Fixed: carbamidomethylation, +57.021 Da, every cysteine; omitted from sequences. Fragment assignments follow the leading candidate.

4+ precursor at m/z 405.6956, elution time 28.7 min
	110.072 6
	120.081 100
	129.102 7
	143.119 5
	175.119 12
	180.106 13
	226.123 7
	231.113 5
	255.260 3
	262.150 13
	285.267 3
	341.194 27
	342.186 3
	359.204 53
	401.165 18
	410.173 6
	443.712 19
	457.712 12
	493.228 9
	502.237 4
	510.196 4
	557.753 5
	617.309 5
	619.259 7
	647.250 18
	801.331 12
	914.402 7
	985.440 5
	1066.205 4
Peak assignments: -
Peptide candidates: no confident match
Neutral mass: 1618.753 Da

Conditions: This one is from Homo sapiens. Recorded for this sample: material: hemodialysis membrane eluate; clinical group: end stage renal disease; treatment: hemodialysis; extract: chaotropic buffer elution; time: day 9; method: Orbitrap Exploris 480 with FAIMS. Cleaved with trypsin. Fragmented by HCD.